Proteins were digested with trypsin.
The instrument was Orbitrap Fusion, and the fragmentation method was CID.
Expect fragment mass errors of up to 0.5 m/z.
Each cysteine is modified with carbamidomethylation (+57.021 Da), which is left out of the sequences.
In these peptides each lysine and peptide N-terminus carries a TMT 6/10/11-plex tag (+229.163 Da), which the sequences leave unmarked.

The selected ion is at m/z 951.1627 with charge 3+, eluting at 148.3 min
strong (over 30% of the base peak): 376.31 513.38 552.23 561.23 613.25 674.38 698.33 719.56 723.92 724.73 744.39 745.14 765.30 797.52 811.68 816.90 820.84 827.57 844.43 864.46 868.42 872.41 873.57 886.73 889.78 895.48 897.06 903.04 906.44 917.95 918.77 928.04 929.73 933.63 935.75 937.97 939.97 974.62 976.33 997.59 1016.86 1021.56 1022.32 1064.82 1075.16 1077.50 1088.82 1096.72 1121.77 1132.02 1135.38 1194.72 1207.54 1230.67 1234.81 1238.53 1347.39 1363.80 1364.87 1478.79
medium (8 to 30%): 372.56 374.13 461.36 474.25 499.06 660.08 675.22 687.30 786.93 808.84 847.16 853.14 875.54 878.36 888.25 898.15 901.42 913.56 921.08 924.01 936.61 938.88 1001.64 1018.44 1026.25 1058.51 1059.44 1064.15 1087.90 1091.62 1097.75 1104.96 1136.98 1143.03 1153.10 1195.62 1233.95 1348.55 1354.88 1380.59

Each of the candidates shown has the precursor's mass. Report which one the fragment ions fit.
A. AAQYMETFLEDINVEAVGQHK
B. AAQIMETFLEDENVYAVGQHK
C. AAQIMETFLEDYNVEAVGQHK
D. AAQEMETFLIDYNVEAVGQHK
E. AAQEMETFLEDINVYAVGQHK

Option C. For the b and y ions, the match counts are 11 for A, 18 for B, 21 for C, 15 for D and 8 for E.

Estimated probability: 99%
Fragment assignments: 376.31 = y1, 513.38 = y2, 687.30 = y10^2+, 698.33 = y4, 744.39 = b5, 797.52 = y5, 868.42 = y6, 873.57 = b6, 878.36 = b13^2+, 928.04 = b14^2+, 939.97 = y14^2+, 974.62 = b7, 997.59 = y7, 1077.50 = b17^2+, 1096.72 = y8, 1097.75 = y8 M+1, 1121.77 = b8, 1234.81 = b9, 1238.53 = b20^2+, 1363.80 = b10, 1364.87 = b10 M+1, 1478.79 = b11